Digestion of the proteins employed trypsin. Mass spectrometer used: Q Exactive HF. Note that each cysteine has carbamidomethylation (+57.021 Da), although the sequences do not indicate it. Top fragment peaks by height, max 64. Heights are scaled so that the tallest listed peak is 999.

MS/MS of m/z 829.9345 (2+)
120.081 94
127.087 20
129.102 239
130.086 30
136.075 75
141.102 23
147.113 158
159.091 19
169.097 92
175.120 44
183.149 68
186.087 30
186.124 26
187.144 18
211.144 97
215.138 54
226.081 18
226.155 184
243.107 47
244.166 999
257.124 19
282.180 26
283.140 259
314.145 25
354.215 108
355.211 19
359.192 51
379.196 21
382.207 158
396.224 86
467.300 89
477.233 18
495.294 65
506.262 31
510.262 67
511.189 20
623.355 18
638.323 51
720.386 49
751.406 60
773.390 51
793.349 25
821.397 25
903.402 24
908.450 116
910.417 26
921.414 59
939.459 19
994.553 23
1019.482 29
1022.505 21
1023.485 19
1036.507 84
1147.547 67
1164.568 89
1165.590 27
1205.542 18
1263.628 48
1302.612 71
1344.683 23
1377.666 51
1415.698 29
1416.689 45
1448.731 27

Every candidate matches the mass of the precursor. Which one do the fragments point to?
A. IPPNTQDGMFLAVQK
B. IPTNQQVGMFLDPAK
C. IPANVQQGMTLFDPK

C fits best. Count of matched b and y ions: 4 for A, 5 for B and 20 for C.

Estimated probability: 99%
Marked peaks: 120.08 [immonium F], 129.10 [y1-H2O], 130.09 [y1-NH3], 141.10 [int. PA-CO], 147.11 [y1], 169.10 [int. PA], 183.15 [a2], 186.09 [int. AN], 187.14 [int. TL-CO], 211.14 [b2], 215.14 [int. TL], 226.16 [y2-H2O], 244.17 [y2], 257.12 [int. QQ], 282.18 [b3], 283.14 [int. PAN], 314.15 [int. QQG], 359.19 [y3], 379.20 [b4-NH3], 382.21 [int. PANV], 396.22 [b4], 467.30 [a5], 477.23 [int. TLFD], 495.29 [b5], 506.26 [y4], 510.26 [int. PANVQ], 623.36 [b6], 638.32 [int. PANVQQ], 720.39 [y6], 751.41 [b7], 773.39 [y14^2], 908.45 [y8], 939.46 [b9], 1019.48 [y9-NH3], 1022.51 [b10-H2O], 1023.49 [b10-NH3], 1036.51 [y9], 1147.55 [y10-NH3], 1164.57 [y10], 1263.63 [y11], 1377.67 [y12], 1415.70 [b13], 1448.73 [y13]